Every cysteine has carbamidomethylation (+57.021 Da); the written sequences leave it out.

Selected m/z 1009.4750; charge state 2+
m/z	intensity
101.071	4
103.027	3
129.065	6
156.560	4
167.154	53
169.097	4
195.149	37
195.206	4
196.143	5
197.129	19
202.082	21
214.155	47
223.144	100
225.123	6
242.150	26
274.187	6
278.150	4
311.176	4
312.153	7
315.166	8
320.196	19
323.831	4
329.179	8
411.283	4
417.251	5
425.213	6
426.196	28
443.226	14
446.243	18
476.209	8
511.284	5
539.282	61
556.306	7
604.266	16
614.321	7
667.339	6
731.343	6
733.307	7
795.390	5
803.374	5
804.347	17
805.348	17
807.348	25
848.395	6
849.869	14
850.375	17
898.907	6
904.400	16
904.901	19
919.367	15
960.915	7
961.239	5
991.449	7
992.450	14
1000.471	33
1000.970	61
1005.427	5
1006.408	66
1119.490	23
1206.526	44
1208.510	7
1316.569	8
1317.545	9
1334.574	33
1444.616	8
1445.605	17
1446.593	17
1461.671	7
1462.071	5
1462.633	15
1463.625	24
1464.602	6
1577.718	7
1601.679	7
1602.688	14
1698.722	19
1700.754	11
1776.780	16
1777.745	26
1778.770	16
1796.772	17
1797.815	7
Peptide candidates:
1. QISNLQQSISDAEQRGEN(deam) (98%)
Chemical formula: C80H132N26O35
Calculated mass: 2016.9348 Da
Precursor error: +0.3 ppm
Explained intensity: 53%
Species: Homo sapiens
Precursor neutral mass: 2016.935 Da
Order not fixed by the main ion series: Q1-I2, R15-N18
Labelled peaks:
* 476.209 = y4
* 604.266 = y5
* 733.307 = y6
* 804.347 = y7
* 919.367 = y8
* 1006.408 = y9
* 1119.490 = y10
* 1206.526 = y11
* 1334.574 = y12
* 1462.633 = y13
* 1776.780 = y16
* 242.150 = b2
* 329.179 = b3
* 443.226 = b4
* 556.306 = b5
* 1316.569 = y12-H2O
* 1317.545 = y12-NH3
* 1444.616 = y13-H2O
* 1445.605 = y13-NH3
* 225.123 = b2-NH3
* 311.176 = b3-H2O
* 312.153 = b3-NH3
* 425.213 = b4-H2O
* 426.196 = b4-NH3
* 539.282 = b5-NH3
* 667.339 = b6-NH3
* 795.390 = b7-NH3
* 101.071 = a1
* 214.155 = a2
* 1000.471 = precursor-H2O++
* 1000.970 = precursor-NH3++
* 202.082 = int(SN)
* 315.166 = int(ISN)
* 805.348 = y7 iso1
* 1463.625 = y13 iso1

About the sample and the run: The sample originates from Homo sapiens. Sample conditions: method: Q Exactive, LC-MS/MS. Fragmentation = HCD.